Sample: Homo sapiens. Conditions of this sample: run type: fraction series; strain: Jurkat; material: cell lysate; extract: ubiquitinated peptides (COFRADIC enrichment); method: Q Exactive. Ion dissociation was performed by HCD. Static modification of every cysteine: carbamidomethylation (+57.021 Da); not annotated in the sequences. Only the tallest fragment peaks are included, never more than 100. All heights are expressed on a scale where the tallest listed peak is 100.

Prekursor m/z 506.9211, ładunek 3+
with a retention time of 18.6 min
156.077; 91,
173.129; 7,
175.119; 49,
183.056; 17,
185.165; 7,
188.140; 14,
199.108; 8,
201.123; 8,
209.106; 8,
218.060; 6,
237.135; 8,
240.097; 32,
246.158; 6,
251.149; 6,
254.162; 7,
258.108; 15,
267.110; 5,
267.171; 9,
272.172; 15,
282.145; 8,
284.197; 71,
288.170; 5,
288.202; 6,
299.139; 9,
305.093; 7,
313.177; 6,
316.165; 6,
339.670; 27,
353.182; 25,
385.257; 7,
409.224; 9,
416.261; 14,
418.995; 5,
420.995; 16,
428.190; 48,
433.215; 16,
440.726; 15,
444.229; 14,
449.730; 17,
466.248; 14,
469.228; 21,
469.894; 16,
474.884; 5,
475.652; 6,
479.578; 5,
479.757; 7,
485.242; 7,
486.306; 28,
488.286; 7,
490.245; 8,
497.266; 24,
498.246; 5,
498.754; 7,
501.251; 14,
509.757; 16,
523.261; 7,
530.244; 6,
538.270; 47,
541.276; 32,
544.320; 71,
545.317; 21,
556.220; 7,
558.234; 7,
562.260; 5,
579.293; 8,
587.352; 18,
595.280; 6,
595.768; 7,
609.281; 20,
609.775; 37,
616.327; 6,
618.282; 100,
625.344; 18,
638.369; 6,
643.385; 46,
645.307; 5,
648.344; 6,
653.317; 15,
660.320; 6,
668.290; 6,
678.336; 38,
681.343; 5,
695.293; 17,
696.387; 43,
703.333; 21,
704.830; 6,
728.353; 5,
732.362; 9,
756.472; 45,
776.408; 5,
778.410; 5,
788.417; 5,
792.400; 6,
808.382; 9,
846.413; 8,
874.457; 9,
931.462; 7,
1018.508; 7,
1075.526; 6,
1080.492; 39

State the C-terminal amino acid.
That is histidine (H).

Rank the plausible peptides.
  (+42.01)-LKCGSGPVHISGQH, probability 95%

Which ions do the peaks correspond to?
y1 at 156.077 | y4 at 428.190 | y5 at 541.276 | y6 at 678.336 | y6^2 at 339.670 | y8 at 874.457 | y9^2 at 466.248 | y10 at 1018.508 | y10^2 at 509.757 | y11 at 1075.526 | y11^2 at 538.270 | y12^2 at 618.282 | b2 at 284.197 | b3 at 444.229 | b4 at 501.251 | b6 at 645.307 | y2-17 at 267.110 | y5-18 at 523.261 | y6-18 at 660.320 | y12-18^2 at 609.281 | y12-17^2 at 609.775 | b2-17 at 267.171 | internal-CGS at 305.093

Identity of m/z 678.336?
At m/z 678.336: y6, corresponding to the last 6 residues (HISGQH), charge 1+.

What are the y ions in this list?
y1, y4, y5, y6, y8, y9, y10, y11 and y12.